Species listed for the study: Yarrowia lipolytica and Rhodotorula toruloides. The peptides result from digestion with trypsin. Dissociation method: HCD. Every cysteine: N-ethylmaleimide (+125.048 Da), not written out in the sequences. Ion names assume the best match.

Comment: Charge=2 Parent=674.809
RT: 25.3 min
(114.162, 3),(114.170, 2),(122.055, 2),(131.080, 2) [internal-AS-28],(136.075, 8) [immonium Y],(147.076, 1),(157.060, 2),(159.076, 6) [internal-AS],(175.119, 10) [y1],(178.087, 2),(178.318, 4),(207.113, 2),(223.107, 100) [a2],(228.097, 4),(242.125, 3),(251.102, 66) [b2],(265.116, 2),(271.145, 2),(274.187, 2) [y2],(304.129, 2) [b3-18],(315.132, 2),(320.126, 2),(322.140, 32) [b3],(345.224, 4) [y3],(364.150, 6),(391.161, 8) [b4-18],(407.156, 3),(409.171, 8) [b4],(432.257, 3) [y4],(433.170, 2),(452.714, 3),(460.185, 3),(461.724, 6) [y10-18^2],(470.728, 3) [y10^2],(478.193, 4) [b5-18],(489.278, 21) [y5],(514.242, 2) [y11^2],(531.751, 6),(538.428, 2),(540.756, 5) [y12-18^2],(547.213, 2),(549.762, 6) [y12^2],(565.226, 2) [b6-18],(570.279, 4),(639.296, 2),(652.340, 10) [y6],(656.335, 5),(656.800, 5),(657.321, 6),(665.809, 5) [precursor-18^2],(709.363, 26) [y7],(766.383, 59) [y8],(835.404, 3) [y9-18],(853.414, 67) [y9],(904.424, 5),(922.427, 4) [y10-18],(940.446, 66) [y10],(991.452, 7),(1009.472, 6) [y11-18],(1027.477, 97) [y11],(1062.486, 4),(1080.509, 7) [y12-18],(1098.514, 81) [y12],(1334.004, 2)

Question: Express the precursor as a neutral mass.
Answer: 1347.603 Da, the result of (m/z minus 1.00728) times 2.

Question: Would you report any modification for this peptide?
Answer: None.

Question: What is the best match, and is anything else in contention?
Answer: {"SYASSSGGYGSAVR": 0.99}

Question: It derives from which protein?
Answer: RHTO0S01e00320g1_1 (RHTO0S_01e00320g, A0A061AJM2, Rhodotorula toruloides), residues 659 to 672; number of other genes with the same peptide: 1.

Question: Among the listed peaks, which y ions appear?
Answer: y1, y2, y3, y4, y5, y6, y7, y8, y9, y10, y11 and y12.